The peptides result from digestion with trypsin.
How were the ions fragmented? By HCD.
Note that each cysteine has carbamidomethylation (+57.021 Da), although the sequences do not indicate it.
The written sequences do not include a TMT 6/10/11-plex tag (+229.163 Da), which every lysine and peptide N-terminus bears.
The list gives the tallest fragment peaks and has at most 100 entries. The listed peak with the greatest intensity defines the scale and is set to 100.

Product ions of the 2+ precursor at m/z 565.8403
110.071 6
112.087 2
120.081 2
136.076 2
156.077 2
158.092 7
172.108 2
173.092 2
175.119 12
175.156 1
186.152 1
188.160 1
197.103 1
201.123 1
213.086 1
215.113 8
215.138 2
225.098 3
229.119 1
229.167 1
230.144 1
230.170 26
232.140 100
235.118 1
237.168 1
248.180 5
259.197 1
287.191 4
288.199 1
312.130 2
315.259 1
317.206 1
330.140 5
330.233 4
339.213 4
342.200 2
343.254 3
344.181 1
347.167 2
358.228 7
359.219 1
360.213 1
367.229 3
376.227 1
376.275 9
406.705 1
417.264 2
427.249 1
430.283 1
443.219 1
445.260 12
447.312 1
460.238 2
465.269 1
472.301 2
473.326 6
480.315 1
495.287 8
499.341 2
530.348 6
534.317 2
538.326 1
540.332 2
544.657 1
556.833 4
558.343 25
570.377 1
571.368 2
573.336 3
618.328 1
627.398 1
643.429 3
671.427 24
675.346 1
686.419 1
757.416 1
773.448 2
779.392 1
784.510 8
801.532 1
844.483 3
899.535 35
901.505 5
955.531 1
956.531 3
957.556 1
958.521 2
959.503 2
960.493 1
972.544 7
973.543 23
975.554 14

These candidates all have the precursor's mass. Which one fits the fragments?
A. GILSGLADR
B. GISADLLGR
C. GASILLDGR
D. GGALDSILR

C

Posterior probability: 99%
Annotation:
mz,ion
175.119,y1
232.140,y2
347.167,y3
573.336,y5
686.419,y6
773.448,y7
844.483,y8
287.191,b1
358.228,b2
445.260,b3
558.343,b4
671.427,b5
784.510,b6
899.535,b7
158.092,y1-NH3
215.113,y2-NH3
330.140,y3-NH3
443.219,y4-NH3
427.249,b3-H2O
540.332,b4-H2O
259.197,a1
330.233,a2
417.264,a3
530.348,a4
643.429,a5
556.833,precursor-H2O^2+
201.123,internal-SI
229.119,internal-LD
342.200,internal-LLD
112.087,imm. R-NH3
230.170,whole tag